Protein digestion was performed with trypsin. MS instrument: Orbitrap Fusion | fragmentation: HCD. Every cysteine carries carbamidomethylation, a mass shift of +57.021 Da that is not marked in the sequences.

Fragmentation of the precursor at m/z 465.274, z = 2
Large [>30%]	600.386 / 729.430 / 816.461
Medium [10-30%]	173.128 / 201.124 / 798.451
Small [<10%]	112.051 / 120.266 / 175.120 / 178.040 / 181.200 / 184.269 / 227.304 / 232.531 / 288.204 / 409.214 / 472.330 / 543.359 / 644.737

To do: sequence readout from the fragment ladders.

The 2+ precursor at m/z 465.274 corresponds to a neutral mass of 928.533 Da.

We read the y series from the C-terminus, starting from water plus a proton (19.018):
y1 175.120: +156.102 = R
y2 288.204: +113.084 = L/I
y4 472.330: +184.126 = tentatively A + L/I, order unknown
y5 543.359: +71.029 = A
y6 600.386: +57.027 = G
y7 729.430: +129.044 = E
y8 816.461: +87.031 = S
Remaining mass between the last y ion and MH+: 113.08 = L/I

Result: LSEGA<gap 184.126>LR, incomplete where a mass is shown. L stands for leucine or isoleucine, which have the same mass.

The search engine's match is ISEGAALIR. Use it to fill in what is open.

184.126 Da is AL, whose residues add up to 184.121.
The peptide's calculated mass is 928.534 Da.

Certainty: 99%
Fragment assignments:
ion	m/z
y1	175.120
y2	288.204
y4	472.330
y5	543.359
y6	600.386
y7	729.430
y8	816.461
b2	201.124
y8-H2O	798.451
a2	173.128